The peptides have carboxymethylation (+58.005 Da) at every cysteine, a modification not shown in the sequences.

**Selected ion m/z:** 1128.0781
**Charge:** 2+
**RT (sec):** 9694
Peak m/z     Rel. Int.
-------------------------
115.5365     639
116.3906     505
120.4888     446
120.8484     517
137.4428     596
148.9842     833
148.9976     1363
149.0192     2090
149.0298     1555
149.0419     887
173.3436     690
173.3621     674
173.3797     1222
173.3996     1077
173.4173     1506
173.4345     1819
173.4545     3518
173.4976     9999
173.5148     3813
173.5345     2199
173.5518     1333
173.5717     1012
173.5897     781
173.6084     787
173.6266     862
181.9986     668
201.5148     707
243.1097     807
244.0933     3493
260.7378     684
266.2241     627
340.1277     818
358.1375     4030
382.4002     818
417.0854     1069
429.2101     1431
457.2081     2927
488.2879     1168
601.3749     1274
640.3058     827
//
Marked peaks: y4 488.29, y5 601.37, b2 244.09, b3 358.14, b4 457.21, b3-H2O 340.13, b6-NH3 640.31, a4 429.21
Proposed sequence: DQNVLSPVNCWNLLLNQVK
Probability: 90%
Mods: only the fixed ones
Monoisotopic mass: 2254.1416 Da
Precursor error: +0.0 ppm
Explained intensity: 26%
Bonds covered: 5 of 18
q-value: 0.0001

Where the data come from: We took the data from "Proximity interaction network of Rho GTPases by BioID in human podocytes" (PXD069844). Sample origin: Homo sapiens. The sample: material: immortalized podocytes, streptavidin pulldown; treatment: BioID bait Cdc42; genotype: wild type. Protein cleavage by trypsin. For these measurements the instrument was Orbitrap Fusion.